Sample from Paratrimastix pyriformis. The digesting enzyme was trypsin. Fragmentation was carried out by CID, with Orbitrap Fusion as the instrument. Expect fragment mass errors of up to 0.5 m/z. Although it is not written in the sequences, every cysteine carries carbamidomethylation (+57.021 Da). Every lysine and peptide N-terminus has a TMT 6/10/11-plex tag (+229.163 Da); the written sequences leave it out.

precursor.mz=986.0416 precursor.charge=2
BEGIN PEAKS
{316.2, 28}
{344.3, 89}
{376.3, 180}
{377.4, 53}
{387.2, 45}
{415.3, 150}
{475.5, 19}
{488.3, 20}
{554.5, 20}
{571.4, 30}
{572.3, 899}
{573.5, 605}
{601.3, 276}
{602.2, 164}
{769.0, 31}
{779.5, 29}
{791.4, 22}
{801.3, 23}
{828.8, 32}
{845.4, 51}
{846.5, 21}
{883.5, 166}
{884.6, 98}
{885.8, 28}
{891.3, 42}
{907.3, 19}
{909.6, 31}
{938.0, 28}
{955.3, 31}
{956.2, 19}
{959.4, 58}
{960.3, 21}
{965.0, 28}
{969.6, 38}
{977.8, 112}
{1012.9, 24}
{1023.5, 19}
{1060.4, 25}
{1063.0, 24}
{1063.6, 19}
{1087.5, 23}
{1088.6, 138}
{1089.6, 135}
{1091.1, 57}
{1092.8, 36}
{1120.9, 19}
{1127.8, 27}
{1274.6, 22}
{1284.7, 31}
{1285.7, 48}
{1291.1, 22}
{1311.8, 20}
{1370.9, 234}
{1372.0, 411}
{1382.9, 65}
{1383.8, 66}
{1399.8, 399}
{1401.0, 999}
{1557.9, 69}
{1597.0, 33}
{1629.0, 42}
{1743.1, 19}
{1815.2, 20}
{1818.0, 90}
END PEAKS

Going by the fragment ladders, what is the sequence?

From precursor m/z 986.0416 and charge 2+, the neutral mass comes to 1970.069 Da.

The y series is read from the C-terminus and starts from water plus a proton (19.018):
y1 376.3: +357.3 = K(+229.16)
y2 475.5: +99.2 = V
y3 572.3: +96.8 = P
y 883.5: +311.2 = a gap of unknown composition
y 1370.9: +487.4 = a gap of unknown composition
Step from the last y ion to MH+: 600.2 = a gap of unknown composition

b ladder as read from the N-terminus, with a proton (1.007) as the base:
b1 344.3: +343.3 = N with the terminal +229.16
b2 415.3: +71.0 = A
b3 601.3: +186.0 = W
b5 845.4: +244.1 = a gap that fits D + E, or F + P, or L/I + M, or M(+15.99) + P (order open)
b6 959.4: +114.0 = N
b7 1088.6: +129.2 = E
b9 1284.7: +196.1 = a gap that fits P + V (order open)
b10 1399.8: +115.1 = D
The gap from the last b ion to the whole peptide (MH+, less water) is 553.3, which corresponds to a gap of unknown composition

From these steps alone: NAW[244.1]NE[196.1]DPVK.

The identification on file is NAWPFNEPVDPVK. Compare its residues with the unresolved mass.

- PF: calculated 244.121, observed 244.1
- PV: calculated 196.121, observed 196.1
The peptide's calculated mass is 1970.067 Da.

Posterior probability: 0.99
Peak annotations:
m/z 316.2: a1
m/z 344.3: b1
m/z 376.3: y1
m/z 377.4: y1 iso1
m/z 387.2: a2
m/z 415.3: b2
m/z 475.5: y2
m/z 572.3: y3
m/z 601.3: b3
m/z 845.4: b5
m/z 846.5: b5 iso1
m/z 883.5: y6
m/z 884.6: y6 iso1
m/z 959.4: b6
m/z 960.3: b6 iso1
m/z 1088.6: b7
m/z 1284.7: b9
m/z 1370.9: y10
m/z 1382.9: b10-17
m/z 1383.8: b10-17 iso1
m/z 1399.8: b10